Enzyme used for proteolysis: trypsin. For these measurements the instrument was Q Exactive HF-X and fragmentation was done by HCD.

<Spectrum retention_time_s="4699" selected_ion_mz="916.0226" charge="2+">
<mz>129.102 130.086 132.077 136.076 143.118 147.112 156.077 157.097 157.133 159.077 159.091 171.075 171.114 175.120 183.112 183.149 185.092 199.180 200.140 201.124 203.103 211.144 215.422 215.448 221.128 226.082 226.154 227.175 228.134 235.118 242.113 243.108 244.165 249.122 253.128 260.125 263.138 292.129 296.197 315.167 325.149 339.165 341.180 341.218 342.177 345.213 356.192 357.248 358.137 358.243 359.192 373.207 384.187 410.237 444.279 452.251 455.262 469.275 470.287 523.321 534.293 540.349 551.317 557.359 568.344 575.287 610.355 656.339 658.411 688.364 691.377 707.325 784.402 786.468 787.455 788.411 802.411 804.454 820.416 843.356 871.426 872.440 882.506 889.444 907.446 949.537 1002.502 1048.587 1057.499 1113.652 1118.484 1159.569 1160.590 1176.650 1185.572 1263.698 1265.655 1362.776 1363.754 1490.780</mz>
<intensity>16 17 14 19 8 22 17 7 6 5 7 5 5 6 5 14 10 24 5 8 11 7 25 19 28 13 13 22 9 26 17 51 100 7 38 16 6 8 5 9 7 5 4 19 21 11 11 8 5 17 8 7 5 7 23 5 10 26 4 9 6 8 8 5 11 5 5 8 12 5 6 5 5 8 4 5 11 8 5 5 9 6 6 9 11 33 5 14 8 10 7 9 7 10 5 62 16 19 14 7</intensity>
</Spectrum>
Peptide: LLNQVSQVYQTISIPK 99%
Molecular formula: C83H139N21O25; Cleavages seen: 14 of 15; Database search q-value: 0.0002; Observed mass: 1830.031 Da
Labelled peaks:
244.165 y2
1263.698 y11
949.537 y8
469.275 b4
199.180 a2
444.279 y4
227.175 b2
147.112 y1
342.177 int(NQV)
1362.776 y12
341.218 b3
136.076 imm(Y)
130.086 y1-17
129.102 y1-18
1048.587 y9
226.154 y2-18
658.411 y6
568.344 b5
356.192 int(LNQ)
1176.650 y10
455.262 int(LNQV)
315.167 int(QVS)
357.248 y3
540.349 y5-17
786.468 y7
551.317 b5-17
882.506 b8
452.251 b4-17
557.359 y5